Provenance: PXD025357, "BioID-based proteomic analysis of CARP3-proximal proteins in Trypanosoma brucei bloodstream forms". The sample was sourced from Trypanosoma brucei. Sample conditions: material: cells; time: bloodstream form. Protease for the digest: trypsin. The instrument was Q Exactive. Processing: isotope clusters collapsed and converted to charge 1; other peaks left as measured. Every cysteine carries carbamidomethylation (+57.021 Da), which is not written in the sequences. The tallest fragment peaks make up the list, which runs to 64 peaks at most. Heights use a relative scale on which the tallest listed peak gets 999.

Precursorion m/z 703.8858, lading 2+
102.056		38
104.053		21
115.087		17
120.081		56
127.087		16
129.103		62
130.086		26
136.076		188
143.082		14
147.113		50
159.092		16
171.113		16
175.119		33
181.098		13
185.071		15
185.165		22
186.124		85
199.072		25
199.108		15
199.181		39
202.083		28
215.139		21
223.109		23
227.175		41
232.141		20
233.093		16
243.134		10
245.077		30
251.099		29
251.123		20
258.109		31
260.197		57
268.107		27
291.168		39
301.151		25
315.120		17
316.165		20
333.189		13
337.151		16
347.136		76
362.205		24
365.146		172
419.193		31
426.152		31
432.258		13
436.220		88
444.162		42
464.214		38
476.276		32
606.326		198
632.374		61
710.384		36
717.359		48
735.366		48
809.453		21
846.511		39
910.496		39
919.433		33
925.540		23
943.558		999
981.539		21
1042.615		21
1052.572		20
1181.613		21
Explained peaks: {"175.119": "y1+", "232.141": "y2+", "333.189": "y3+", "432.258": "y4+", "632.374": "y6+", "846.511": "y8+", "943.558": "y9+", "365.146": "b3+", "464.214": "b4+", "316.165": "y3-NH3+", "925.540": "y9-H2O+", "233.093": "b2-H2O+", "347.136": "b3-H2O+", "223.109": "a2+", "337.151": "a3+", "436.220": "a4+", "171.113": "internal PT-CO", "181.098": "internal PT-H2O", "199.108": "internal PT", "202.083": "internal SN", "215.139": "internal TI", "301.151": "internal SNV", "136.076": "imm. Y"}
Call: YSNVPTISIVTGR
Match confidence: high, 99%
PTMs: none
Calculated mass: 1405.7565 Da
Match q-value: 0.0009
Protein's organism: Trypanosoma brucei
Termini: one end was not made by the enzyme